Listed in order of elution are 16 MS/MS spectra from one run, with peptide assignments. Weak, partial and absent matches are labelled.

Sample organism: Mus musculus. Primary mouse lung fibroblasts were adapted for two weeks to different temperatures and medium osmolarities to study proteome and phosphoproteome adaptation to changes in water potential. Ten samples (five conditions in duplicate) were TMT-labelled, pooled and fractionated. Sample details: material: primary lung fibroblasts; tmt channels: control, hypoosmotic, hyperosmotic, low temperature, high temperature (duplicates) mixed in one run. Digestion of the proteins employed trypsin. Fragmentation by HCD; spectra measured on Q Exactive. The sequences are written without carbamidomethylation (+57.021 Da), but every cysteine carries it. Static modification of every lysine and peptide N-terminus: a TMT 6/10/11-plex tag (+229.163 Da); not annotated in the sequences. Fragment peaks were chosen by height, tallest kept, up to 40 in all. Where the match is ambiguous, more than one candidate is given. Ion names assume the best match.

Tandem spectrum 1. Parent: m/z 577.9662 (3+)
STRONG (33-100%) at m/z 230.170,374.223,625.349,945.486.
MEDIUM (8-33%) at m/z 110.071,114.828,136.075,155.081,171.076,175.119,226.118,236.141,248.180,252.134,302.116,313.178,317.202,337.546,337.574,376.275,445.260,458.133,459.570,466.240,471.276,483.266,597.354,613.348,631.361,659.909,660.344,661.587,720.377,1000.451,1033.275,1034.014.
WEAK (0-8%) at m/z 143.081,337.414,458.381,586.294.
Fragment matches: 175.119 (y1 +R), 483.266 (y5), 317.202 (b1 +S), 374.223 (b2 +G), 471.276 (b3 +P), 625.349 (b5 +PG), 466.240 (y5-NH3), 597.354 (a5), 226.118 (internal GAP), 252.134 (internal GPP), 230.170 (intact tag)
Top hit: SGPPGPP(+15.99)GAPGMPPGGR as its M+1 isotope (prob. 40%); SGPPGPPGAP(+15.99)GMPPGGR as its M+1 isotope (prob. 35%); SGPPGPPGAPGM(+15.99)PPGGR as its M+1 isotope (prob. 10%)
Localization is not certain.

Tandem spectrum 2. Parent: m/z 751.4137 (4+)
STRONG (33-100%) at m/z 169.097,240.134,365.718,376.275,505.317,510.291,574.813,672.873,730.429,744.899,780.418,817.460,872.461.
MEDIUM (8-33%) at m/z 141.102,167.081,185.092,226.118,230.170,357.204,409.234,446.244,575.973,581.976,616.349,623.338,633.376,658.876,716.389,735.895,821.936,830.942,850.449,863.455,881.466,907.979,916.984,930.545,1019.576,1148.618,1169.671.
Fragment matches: 376.275 (y1 +K), 505.317 (y2 +E), 633.376 (y3 +Q), 730.429 (y4 +P), 365.718 (y4++), 817.460 (y5 +S), 409.234 (y5++), 930.545 (y6 +L), 1169.671 (y9 +PAA), 446.244 (b2 +TD), 1019.576 (b5 +KTD), 510.291 (b5++), 1148.618 (b6 +E), 574.813 (b6++), 623.338 (b7++ +P), 672.873 (b8++ +V), 716.389 (b9++ +S), 744.899 (b10++ +G), 780.418 (b11++ +A), 830.942 (b12++ +T), 881.466 (b13++ +T), 916.984 (b14++ +A), 616.349 (y3-NH3), 357.204 (y4-NH3++), 735.895 (b10-H2O++), 821.936 (b12-H2O++), 872.461 (b13-H2O++), 907.979 (b14-H2O++), 141.102 (internal AP-CO), 167.081 (internal SP-H2O), 169.097 (internal AP), 185.092 (internal SP), 226.118 (internal PQ), 240.134 (internal APA), 230.170 (intact tag)
Top hit: TDKTDEPVSGATTAPAALSPQEK as its M+1 isotope (prob. 99%)

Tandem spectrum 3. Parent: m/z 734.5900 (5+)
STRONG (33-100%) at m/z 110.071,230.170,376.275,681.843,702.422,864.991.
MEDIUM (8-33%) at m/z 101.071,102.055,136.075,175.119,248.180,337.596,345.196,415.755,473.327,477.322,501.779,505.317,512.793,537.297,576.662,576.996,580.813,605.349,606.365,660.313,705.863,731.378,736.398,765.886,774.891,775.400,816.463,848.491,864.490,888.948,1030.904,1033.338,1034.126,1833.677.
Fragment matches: 376.275 (y1 +K), 477.322 (y2 +T), 606.365 (y3 +E), 848.491 (y5 +LE), 501.779 (b8++), 537.297 (b9++ +A), 580.813 (b10++ +S), 681.843 (b12++ +SD), 731.378 (b13++ +V), 774.891 (b14++ +S), 888.948 (b16++ +LD), 765.886 (b14-H2O++), 101.071 (immonium Q), 102.055 (immonium E), 110.071 (immonium H), 136.075 (immonium Y), 230.170 (intact tag)
Top hit: RTGSNISGASSDVSLDEQYKHQLEETK as its M+2 isotope (prob. 90%)

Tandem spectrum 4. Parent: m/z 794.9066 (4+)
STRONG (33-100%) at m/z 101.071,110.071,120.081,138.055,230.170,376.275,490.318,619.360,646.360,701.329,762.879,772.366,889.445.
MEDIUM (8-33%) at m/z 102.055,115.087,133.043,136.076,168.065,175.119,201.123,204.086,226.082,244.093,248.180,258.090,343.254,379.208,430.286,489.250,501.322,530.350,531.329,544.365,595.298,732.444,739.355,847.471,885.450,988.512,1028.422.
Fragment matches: 376.275 (y1 +K), 490.318 (y2 +N), 619.360 (y3 +E), 732.444 (y4 +L), 847.471 (y5 +D), 430.286 (b2 +SL), 531.329 (b3 +T), 646.360 (b4 +D), 889.445 (b6 +QD), 988.512 (b7 +V), 201.123 (internal SL), 244.093 (internal DQ), 101.071 (immonium Q), 102.055 (immonium E), 110.071 (immonium H), 120.081 (immonium F), 230.170 (intact tag)
Top hit: SLTDQDVNSLAAQHFESQQDLENK as its M+1 isotope (prob. 90%)

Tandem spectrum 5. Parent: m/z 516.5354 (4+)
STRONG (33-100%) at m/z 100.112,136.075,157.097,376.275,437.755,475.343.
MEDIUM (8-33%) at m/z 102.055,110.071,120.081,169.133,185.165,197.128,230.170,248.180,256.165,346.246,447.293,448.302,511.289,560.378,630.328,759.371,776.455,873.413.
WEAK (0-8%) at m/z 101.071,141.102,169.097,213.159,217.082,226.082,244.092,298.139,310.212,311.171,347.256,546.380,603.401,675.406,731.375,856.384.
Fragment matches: 376.275 (y1 +K), 475.343 (y2 +V), 546.380 (y3 +A), 603.401 (y4 +G), 630.328 (b4), 759.371 (b5 +E), 873.413 (b6 +N), 856.384 (b6-NH3), 731.375 (a5), 169.133 (internal PV-CO), 185.165 (internal VL-CO), 197.128 (internal PV), 213.159 (internal VL), 226.082 (internal EN-H2O), 244.092 (internal EN), 310.212 (internal PVL), 311.171 (internal NPV), 102.055 (immonium E), 136.075 (immonium Y), 230.170 (intact tag)
Top hit: DGDLENPVLYNGAVK as its M+1 isotope (prob. 95%)

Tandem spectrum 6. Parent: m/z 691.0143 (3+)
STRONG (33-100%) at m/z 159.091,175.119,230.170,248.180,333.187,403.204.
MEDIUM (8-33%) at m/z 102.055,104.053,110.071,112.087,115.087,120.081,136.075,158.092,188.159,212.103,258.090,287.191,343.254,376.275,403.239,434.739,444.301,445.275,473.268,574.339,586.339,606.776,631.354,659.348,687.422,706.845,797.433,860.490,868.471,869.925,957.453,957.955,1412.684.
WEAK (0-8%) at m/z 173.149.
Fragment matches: 175.119 (y1 +R), 333.187 (y3 +GT), 403.239 (y5++ +KD), 287.191 (b1 +G), 473.268 (b2 +W), 659.348 (b3 +W), 158.092 (y1-NH3), 445.275 (a2), 631.354 (a3), 112.087 (immonium R-NH3), 136.075 (immonium Y), 159.091 (immonium W), 230.170 (intact tag)
Top hit: GWWPCYADKDGTR as its M+1 isotope (prob. 99%)

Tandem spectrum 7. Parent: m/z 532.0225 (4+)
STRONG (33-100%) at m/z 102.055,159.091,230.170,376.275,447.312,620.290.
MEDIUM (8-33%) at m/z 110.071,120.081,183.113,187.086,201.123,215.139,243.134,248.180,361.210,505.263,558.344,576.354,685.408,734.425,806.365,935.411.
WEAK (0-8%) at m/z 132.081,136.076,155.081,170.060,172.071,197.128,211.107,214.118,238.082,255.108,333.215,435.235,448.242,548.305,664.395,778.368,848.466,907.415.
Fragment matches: 376.275 (y1 +K), 447.312 (y2 +A), 576.354 (y3 +E), 734.425 (y5 +GT), 848.466 (y6 +N), 361.210 (b1 +M), 448.242 (b2 +S), 505.263 (b3 +G), 620.290 (b4 +D), 806.365 (b5 +W), 935.411 (b6 +E), 558.344 (y3-H2O), 333.215 (a1), 907.415 (a6), 172.071 (internal NG), 214.118 (internal VN), 215.139 (internal EL-CO), 243.134 (internal EL), 102.055 (immonium E), 159.091 (immonium W), 230.170 (intact tag)
Top hit: MSGDWELEVNGTEAK as its M+1 isotope (prob. 99%)

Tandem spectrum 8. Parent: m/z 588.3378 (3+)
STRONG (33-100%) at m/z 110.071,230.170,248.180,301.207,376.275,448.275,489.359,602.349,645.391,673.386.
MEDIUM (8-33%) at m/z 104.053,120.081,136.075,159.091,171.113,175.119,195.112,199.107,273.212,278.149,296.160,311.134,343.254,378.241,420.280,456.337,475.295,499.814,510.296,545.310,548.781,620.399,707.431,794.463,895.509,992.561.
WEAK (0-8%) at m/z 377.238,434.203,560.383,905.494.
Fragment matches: 376.275 (y1 +K), 489.359 (y2 +L), 620.399 (y3 +M), 707.431 (y4 +S), 794.463 (y5 +S), 895.509 (y6 +T), 992.561 (y7 +P), 545.310 (y8++ +P), 301.207 (b1 +A), 448.275 (b2 +F), 602.349 (b4 +PG), 673.386 (b5 +A), 273.212 (a1), 420.280 (a2), 645.391 (a5), 171.113 (internal PT-CO), 195.112 (internal PP), 199.107 (internal PT), 278.149 (internal PPT-H2O), 296.160 (internal PPT), 104.053 (immonium M), 120.081 (immonium F), 230.170 (intact tag)
Top hit: AFPGAPPTSSMLK as its M+1 isotope (prob. 99%)

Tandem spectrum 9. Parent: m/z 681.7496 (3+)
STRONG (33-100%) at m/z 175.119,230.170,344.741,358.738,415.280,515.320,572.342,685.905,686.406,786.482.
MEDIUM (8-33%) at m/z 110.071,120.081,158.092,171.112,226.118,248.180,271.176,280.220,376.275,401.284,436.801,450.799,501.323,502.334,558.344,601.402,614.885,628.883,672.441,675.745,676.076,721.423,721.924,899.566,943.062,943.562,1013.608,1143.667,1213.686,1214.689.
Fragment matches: 175.119 (y1 +R), 401.284 (y3 +LL), 502.334 (y4 +T), 601.402 (y5 +V), 672.441 (y6 +A), 786.482 (y7 +N), 899.566 (y8 +I), 1013.608 (y9 +N), 1213.686 (y11 +AE), 358.738 (b2++ +KE), 415.280 (b3++ +L), 450.799 (b4++ +A), 515.320 (b5++ +E), 1143.667 (b6 +N), 572.342 (b6++), 628.883 (b7++ +I), 685.905 (b8++ +N), 721.423 (b9++ +A), 158.092 (y1-NH3), 271.176 (y2-NH3), 675.745 (prec-NH3+++), 171.112 (internal AV), 230.170 (intact tag), 676.076 (prec-NH3+++ isotope), 686.406 (b8++ isotope), 721.924 (b9++ isotope), 1214.689 (y11 isotope)
Top hit: KELAENINAVTLLR as its M+1 isotope (prob. 99%)

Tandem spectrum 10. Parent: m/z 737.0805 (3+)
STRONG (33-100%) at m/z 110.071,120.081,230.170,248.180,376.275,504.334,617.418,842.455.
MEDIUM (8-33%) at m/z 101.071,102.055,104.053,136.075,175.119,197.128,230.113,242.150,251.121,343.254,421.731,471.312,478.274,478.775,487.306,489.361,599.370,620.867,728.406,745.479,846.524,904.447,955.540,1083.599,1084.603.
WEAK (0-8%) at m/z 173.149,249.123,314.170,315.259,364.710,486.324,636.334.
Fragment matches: 376.275 (y1 +K), 504.334 (y2 +Q), 617.418 (y3 +L), 745.479 (y4 +Q), 846.524 (y5 +T), 343.254 (b1 +L), 471.312 (b2 +Q), 599.370 (b3 +Q), 728.406 (b4 +E), 842.455 (b5 +N), 955.540 (b6 +L), 1083.599 (b7 +Q), 486.324 (y2-H2O), 487.306 (y2-NH3), 315.259 (a1), 230.113 (internal TQ), 242.150 (internal LQ), 249.123 (internal FT), 101.071 (immonium Q), 102.055 (immonium E), 104.053 (immonium M), 120.081 (immonium F), 230.170 (intact tag), 1084.603 (b7 isotope)
Top hit: LQQENLQMFTQLQK as its M+2 isotope (prob. 99%)

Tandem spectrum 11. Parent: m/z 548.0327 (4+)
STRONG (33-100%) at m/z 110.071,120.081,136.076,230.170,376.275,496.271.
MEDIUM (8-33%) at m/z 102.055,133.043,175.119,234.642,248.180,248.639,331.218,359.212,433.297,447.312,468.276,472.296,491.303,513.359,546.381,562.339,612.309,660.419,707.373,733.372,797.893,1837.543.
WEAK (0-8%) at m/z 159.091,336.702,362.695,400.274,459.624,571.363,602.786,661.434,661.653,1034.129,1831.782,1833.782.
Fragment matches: 376.275 (y1 +K), 447.312 (y2 +A), 562.339 (y3 +D), 612.309 (y8++), 733.372 (y10++ +EI), 797.893 (y11++ +E), 359.212 (b1 +E), 496.271 (b2 +H), 248.639 (b2++), 362.695 (b4++ +VE), 602.786 (b8++), 331.218 (a1), 468.276 (a2), 102.055 (immonium E), 110.071 (immonium H), 120.081 (immonium F), 136.076 (immonium Y), 230.170 (intact tag)
Top hit: EHVEEISELFYDAK with a sodium ion in place of a proton (+21.982 Da) (unlocalised) (prob. 90%)

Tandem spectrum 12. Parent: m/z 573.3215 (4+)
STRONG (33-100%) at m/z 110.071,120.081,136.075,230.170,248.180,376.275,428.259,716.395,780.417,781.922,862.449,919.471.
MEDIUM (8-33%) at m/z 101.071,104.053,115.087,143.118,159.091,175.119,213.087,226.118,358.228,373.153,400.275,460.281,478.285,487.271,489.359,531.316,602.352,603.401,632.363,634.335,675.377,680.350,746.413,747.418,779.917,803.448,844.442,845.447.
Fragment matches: 175.119 (y1 +R), 675.377 (y7), 746.413 (y8 +A), 400.275 (b2 +VA), 531.316 (b3 +M), 602.352 (b4 +A), 716.395 (b5 +N), 428.259 (y4-H2O), 373.153 (internal PQM(+15.99)), 101.071 (immonium Q), 104.053 (immonium M), 230.170 (intact tag), 747.418 (y8 isotope)
Top hit: VAMANIQPQM(+15.99)LVAGATSIAR as its M+3 isotope (prob. 65%); VAMANIQP(+15.99)QMLVAGATSIAR as its M+3 isotope (prob. 15%)
Localization is not certain.

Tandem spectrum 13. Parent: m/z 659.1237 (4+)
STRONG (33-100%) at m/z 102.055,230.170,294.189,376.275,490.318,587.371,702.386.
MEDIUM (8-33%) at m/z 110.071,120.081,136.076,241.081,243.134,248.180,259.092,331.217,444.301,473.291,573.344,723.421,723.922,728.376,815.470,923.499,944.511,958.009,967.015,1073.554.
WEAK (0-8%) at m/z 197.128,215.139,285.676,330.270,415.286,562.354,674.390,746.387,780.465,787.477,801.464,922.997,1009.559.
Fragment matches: no ion series assigned
Top hit: no reliable match

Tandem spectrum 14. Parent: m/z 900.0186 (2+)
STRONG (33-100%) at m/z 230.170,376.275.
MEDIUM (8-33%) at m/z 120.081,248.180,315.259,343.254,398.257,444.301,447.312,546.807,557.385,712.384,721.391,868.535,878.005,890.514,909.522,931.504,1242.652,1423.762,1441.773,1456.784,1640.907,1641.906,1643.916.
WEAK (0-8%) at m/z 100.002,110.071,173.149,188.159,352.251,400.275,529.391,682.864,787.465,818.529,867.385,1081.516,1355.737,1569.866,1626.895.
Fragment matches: 376.275 (y1 +K), 909.522 (y6), 1242.652 (y9 +PVD(+21.98)), 1355.737 (y10 +L), 1456.784 (y11 +T), 343.254 (b1 +I), 444.301 (b2 +T), 557.385 (b3 +L), 890.514 (b6 +PVD(+21.98)), 1423.762 (b11), 315.259 (a1), 529.391 (a3), 120.081 (immonium F), 230.170 (intact tag)
Top hit: ITLPVDFVTADK and a sodium ion in place of a proton (+21.982 Da), position not fixed by the fragments (prob. 40%)

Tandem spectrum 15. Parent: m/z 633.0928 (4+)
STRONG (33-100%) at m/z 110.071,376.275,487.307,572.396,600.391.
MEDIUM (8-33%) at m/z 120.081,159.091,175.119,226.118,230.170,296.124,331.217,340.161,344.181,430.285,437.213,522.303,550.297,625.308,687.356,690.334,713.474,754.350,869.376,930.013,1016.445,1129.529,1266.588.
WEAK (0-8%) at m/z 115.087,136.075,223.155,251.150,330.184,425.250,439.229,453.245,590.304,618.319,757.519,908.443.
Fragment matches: 175.119 (y1 +R), 439.229 (y3 +YT), 625.308 (y4 +W), 754.350 (y5 +E), 869.376 (y6 +D), 1016.445 (y7 +F), 1129.529 (y8 +I), 1266.588 (y9 +H), 690.334 (y10++ +I), 908.443 (y14++), 331.217 (b1 +T), 430.285 (b2 +V), 487.307 (b3 +G), 600.391 (b4 +L), 713.474 (b5 +L), 572.396 (a4), 223.155 (internal IH-CO), 226.118 (internal PQ), 251.150 (internal IH), 340.161 (internal PQN), 437.213 (internal PPQN), 453.245 (internal PQNI), 550.297 (internal PPQNI), 590.304 (internal PQNIH), 687.356 (internal PPQNIH), 110.071 (immonium H), 120.081 (immonium F), 136.075 (immonium Y), 159.091 (immonium W), 230.170 (intact tag)
Top hit: TVGLLPPQNIHIFDEWYTR as its M+1 isotope (prob. 99%)

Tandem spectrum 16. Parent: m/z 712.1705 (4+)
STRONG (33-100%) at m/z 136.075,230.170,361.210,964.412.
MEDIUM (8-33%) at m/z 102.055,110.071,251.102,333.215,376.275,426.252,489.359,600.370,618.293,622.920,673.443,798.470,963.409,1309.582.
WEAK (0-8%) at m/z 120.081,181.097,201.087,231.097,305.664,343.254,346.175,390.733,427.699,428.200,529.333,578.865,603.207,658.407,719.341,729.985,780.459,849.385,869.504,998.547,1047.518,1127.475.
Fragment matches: 376.275 (y1 +K), 489.359 (y2 +I), 622.920 (y7++), 673.443 (y8++ +T), 729.985 (y9++ +L), 343.254 (b1 +I), 529.333 (b2 +W), 600.370 (b3 +A), 798.470 (b5 +PT), 869.504 (b6 +A), 998.547 (b7 +E), 780.459 (b5-H2O), 102.055 (immonium E), 230.170 (intact tag)
Top hit: IWAPTAEASTELTGLKEVIK as its M+1 isotope (prob. 99%)